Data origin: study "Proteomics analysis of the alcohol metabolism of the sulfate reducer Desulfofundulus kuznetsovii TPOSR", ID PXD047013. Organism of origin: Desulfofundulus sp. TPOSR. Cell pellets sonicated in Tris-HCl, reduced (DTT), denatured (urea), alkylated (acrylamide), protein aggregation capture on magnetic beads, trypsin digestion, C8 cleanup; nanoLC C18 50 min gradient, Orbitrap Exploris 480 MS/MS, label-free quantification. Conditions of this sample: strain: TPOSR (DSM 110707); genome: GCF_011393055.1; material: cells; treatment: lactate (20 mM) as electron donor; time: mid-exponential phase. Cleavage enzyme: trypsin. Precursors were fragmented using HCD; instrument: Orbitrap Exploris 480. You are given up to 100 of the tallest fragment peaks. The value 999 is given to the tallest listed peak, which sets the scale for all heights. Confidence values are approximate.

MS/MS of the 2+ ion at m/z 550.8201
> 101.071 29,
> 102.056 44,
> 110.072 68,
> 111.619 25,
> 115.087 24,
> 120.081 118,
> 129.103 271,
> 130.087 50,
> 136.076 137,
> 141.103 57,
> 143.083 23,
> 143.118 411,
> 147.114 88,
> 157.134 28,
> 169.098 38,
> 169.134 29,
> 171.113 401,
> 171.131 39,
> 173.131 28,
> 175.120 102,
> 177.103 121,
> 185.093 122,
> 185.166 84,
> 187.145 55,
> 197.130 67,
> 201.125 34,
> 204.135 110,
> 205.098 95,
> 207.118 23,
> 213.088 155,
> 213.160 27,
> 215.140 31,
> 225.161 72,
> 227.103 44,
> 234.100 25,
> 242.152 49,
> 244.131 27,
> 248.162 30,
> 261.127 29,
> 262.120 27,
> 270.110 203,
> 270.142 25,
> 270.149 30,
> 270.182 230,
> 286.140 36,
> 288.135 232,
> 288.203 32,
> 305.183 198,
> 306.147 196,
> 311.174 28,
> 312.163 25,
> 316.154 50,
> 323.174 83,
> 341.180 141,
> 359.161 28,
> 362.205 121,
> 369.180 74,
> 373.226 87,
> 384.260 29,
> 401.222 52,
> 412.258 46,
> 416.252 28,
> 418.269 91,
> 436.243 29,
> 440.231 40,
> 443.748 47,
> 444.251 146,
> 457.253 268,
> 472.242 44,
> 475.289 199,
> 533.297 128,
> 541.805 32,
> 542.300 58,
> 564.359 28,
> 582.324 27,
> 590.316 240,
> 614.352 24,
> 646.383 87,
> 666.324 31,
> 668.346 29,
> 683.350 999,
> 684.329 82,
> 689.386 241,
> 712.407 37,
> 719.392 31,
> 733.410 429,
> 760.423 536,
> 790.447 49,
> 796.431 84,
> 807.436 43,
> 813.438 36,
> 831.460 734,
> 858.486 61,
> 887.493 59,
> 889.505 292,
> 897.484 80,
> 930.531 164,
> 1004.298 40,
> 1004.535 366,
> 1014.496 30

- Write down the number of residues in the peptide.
  Residues: 12.

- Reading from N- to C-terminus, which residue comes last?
  K = lysine.

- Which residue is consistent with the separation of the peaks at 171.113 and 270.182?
  The peaks are 99.069 apart, matching valine (V) with residue mass 99.068.

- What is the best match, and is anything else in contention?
  GLVAAVDLGGTK (confident, 99%)

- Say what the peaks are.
  129.103: y1-H2O, 130.087: y1-NH3, 143.118: a2, 147.114: y1, 171.113: b2, 242.152: internal VAA, 248.162: y2, 270.182: b3, 286.140: internal AVD, 305.183: y3, 362.205: y4, 384.260: a5, 412.258: b5, 457.253: y10-NH3²⁺, 475.289: y5, 590.316: y6, 689.386: y7, 760.423: y8, 831.460: y9, 930.531: y10

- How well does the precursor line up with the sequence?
  The deviation from the calculated m/z of 550.8191 is +1.7 ppm.

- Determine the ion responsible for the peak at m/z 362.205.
  The signal at m/z 362.205 corresponds to y4, namely the last 4 residues (GGTK), charge 1+.

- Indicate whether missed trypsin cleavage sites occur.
  The peptide contains none.

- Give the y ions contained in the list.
  y1, y2, y3, y4, y5, y6, y7, y8, y9 and y10.